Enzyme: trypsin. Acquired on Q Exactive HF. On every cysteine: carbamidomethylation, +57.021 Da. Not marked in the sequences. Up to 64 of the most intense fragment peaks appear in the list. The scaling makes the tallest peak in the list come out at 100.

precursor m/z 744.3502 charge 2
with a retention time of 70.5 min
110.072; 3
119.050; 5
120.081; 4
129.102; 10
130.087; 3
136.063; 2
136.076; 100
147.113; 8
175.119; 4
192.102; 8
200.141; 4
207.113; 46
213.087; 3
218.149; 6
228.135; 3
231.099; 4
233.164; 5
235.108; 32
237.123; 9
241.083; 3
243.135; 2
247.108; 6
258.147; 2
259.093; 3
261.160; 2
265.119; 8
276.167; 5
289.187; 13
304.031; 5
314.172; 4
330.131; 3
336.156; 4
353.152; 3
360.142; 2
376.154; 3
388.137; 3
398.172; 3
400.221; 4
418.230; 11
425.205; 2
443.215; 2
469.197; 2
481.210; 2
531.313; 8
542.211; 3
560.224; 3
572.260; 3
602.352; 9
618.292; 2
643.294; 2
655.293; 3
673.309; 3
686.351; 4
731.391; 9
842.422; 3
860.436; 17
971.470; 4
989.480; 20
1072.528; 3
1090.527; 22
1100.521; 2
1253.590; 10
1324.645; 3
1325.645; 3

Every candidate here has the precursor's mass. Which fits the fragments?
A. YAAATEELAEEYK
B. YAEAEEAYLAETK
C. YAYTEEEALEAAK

The answer is YAYTEEEALEAAK, option C. A count of matched b and y ions gives 4 for A, 4 for B and 13 for C.

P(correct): 99%
Annotated peaks: 136.076 = Y immonium, 207.113 = a2, 235.108 = b2, 1090.527 = y10, 989.480 = y9, 860.436 = y8, 289.187 = y3, 418.230 = y4, 1253.590 = y11, 129.102 = y1-18, 602.352 = y6, 731.391 = y7, 237.123 = int. YT-28, 265.119 = int. YT, 531.313 = y5, 147.113 = y1, 218.149 = y2, 247.108 = int. YT-18, 200.141 = y2-18, 971.470 = y9-18, 231.099 = int. TE, 314.172 = int. EAL, 400.221 = y4-18, 336.156 = int. AYT, 398.172 = b3, 130.087 = y1-17, 330.131 = int. EEA, 259.093 = int. EE, 213.087 = int. TE-18, 842.422 = y8-18, 241.083 = int. EE-18, 388.137 = int. EEE, 243.135 = int. LE, 443.215 = int. EEAL, 481.210 = b4-18, 618.292 = y11-18(2+), 360.142 = int. TEE